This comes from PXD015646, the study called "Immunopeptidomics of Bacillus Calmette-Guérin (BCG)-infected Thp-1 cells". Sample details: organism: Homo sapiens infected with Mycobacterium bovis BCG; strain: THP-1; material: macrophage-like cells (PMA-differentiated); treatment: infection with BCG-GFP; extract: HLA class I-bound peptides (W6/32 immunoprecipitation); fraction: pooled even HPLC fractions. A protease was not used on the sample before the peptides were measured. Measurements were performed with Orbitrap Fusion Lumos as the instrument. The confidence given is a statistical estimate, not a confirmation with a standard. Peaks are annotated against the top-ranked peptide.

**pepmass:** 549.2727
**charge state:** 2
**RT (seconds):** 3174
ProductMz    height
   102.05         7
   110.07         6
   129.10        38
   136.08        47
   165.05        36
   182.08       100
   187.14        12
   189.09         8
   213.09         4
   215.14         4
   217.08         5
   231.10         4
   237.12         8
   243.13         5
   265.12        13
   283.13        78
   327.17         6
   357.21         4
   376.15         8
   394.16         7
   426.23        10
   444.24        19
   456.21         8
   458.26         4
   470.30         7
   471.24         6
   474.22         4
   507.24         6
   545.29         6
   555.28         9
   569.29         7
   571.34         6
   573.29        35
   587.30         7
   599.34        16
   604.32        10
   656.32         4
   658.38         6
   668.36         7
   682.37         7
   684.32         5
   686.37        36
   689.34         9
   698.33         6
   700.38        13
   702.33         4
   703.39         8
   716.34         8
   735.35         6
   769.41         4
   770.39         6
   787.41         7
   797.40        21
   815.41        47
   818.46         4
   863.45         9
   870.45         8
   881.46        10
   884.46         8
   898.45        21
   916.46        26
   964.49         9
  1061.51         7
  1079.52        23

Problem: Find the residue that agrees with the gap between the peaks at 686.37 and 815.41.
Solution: Observed 129.04, residue mass 129.04, matched to glutamate (E).

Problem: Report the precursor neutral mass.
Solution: 1096.531 Da = 2 × (m/z − 1.00728).

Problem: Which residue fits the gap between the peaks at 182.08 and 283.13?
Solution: Gap 101.05: threonine (T), residue mass 101.05.

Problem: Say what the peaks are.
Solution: 182.08 (y1 +Y), 283.13 (y2 +T), 881.46 (y7), 217.08 (b2 +DT), 444.24 (b4 +KV), 573.29 (b5 +E), 686.37 (b6 +L), 815.41 (b7 +E), 916.46 (b8 +T), 265.12 (y2-18), 394.16 (y3-18), 507.24 (y4-18), 735.35 (y6-18), 863.45 (y7-18), 964.49 (y8-18), 327.17 (b3-18), 426.23 (b4-18), 555.28 (b5-18), 668.36 (b6-18), 797.40 (b7-18), 898.45 (b8-18), 189.09 (a2), 545.29 (a5), 658.38 (a6), 787.41 (a7), 213.09 (internal-ET-18), 215.14 (internal-EL-28), 231.10 (internal-ET), 243.13 (internal-EL), 357.21 (internal-KVE), 458.26 (internal-TKVE), 470.30 (internal-KVEL), 471.24 (internal-VELE), 102.05 (imm. E), 136.08 (imm. Y)

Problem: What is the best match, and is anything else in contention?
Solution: DTKVELETY [confident]

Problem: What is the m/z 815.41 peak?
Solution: The ion b7 gives the peak at m/z 815.41; it corresponds to the first 7 residues (DTKVELE), charge 1+.

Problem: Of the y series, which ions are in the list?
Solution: y1, y2 and y7.

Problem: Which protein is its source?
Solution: RUN and FYVE domain-containing protein 1 (RUFY1, Q96T51, Homo sapiens), residues 381 to 389.

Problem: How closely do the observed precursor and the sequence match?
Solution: Error in ppm: +1.8 (calculated m/z 549.2717).